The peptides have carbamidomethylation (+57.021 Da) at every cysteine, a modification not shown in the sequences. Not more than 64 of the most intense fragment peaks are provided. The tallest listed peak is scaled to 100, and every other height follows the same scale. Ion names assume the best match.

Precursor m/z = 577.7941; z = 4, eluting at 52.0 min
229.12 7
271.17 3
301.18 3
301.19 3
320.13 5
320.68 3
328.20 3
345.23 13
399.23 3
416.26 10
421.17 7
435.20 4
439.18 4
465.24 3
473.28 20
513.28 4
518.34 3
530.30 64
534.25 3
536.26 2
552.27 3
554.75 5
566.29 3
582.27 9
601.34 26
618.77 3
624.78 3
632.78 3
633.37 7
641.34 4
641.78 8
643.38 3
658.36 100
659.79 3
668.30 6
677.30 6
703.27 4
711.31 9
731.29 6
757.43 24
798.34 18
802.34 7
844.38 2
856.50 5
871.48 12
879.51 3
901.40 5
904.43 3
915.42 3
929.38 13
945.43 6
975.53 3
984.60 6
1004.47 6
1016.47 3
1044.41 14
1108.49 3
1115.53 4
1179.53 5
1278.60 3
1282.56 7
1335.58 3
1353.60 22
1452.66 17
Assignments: y3 +GLR 345.23, y4 +A 416.26, y5 +G 473.28, y6 +G 530.30, y7 +A 601.34, y8 +G 658.36, y9 +V 757.43, y10 +V 856.50, b4 439.18, b5 +I 552.27, b9 1004.47, b11 +YD 1282.56, b11++ 641.78, b12 +A 1353.60, b12++ 677.30, b13 +V 1452.66, y2-NH3 271.17, y3-NH3 328.20, y6-NH3 513.28, y8-NH3 641.34, b3-H2O 320.13, b4-H2O 421.17, b5-H2O 534.25, b11-H2O++ 632.78, b12-H2O 1335.58, b12-H2O++ 668.30
Interpretation: SSYTIVDHTYDAVVVGAGGAGLR
Assignment confidence: 99%
Modifications: none; Calculated monoisotopic mass: 2307.1495 Da; Precursor error: -1.0 ppm; Bonds covered: 13 of 22; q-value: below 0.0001

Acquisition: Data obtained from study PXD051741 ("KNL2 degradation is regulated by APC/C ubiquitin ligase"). Derived from Arabidopsis thaliana. Experimental condition: extract: IgG bead affinity purification, in-gel tryptic digest. Protein cleavage by trypsin. Instrument used: maXis.